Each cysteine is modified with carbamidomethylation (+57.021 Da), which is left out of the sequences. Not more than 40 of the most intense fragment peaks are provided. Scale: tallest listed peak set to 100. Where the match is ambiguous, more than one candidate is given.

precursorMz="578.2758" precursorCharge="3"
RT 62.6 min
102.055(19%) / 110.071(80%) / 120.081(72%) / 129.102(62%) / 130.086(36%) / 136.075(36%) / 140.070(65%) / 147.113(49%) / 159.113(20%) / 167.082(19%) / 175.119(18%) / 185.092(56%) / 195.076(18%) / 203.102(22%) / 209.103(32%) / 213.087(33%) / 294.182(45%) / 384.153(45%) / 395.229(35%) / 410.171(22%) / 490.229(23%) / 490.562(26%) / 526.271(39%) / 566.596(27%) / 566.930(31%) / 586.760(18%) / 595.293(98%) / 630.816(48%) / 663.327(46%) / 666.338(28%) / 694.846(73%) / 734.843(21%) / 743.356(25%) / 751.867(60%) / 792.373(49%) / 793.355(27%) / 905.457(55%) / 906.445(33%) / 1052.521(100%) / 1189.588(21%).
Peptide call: ETNGAAHFLEHMTFK, 99%
Share of listed intensity explained: 72%
Cleavages seen: 13 of 14
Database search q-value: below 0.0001
Source protein: Peptidase M16 family potein, putative (TGME49_236210, A0A125YS93)
Taxon: Toxoplasma gondii
Neutral mass: 1731.806 Da
Residues whose order the peaks leave open: E1-T2
Explained peaks:
102.055: a1
110.071: imm H
120.081: imm F
129.102: y1-H2O
130.086: y1-NH3
147.113: y1
203.102: a2
209.103: internal-AH
213.087: b2-H2O
294.182: y2
384.153: b4-H2O
395.229: y3
526.271: y4
595.293: y9++
630.816: y10++
663.327: y5
666.338: y11++
694.846: y12++
743.356: y13-NH3++
751.867: y13++
792.373: y6
905.457: y7
1052.521: y8
1189.588: y9

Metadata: Sample origin: Toxoplasma gondii ME49. Conditions of this sample: strain: ME49; extract: in-gel tryptic digest. The protease used was trypsin. Analysis was carried out on Orbitrap Eclipse.